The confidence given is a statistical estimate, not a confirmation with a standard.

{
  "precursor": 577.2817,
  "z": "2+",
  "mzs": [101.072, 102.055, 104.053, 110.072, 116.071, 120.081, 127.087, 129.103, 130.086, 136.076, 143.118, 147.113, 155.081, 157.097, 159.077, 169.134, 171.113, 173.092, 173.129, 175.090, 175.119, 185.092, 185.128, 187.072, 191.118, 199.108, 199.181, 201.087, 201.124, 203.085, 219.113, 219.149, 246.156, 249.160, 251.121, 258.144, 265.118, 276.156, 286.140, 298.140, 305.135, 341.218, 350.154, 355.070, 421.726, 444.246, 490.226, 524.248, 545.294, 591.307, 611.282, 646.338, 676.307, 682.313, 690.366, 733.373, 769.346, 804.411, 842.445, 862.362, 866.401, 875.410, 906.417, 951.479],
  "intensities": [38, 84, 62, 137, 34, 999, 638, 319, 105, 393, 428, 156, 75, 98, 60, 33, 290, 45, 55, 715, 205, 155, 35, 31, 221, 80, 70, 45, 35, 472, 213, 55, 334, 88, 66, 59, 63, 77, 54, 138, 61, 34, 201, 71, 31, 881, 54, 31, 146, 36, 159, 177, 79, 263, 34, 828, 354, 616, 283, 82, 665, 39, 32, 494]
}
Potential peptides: {"AMFASTTPAEK": 0.99}
Elemental formula: C50H80N12O17S
Calculated monoisotopic mass: 1152.5485 Da
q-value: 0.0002
Stretches of unproven order: A1-M2, P8-A9
Identified fragments: 147.113: y1 | 276.156: y2 | 444.246: y4 | 545.294: y5 | 646.338: y6 | 733.373: y7 | 804.411: y8 | 951.479: y9 | 203.085: b2 | 350.154: b3 | 129.103: y1-18 | 130.086: y1-17 | 258.144: y2-18 | 175.090: a2 | 159.077: int. AS | 171.113: int. TP-28 | 173.092: int. AE-28 | 191.118: int. FA-28 | 199.108: int. TP | 201.087: int. AE | 219.113: int. FA | 298.140: int. PAE | 102.055: Imm-E | 104.053: Imm-M | 120.081: Imm-F

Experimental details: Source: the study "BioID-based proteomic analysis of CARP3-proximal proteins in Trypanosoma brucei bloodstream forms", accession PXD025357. Taxonomy: Trypanosoma brucei. The sample: material: cells; time: bloodstream form. For digestion, trypsin was used. Spectra were acquired on Q Exactive. The peak lists were processed by MaxQuant, which moves fragments of known charge to their 1+ m/z.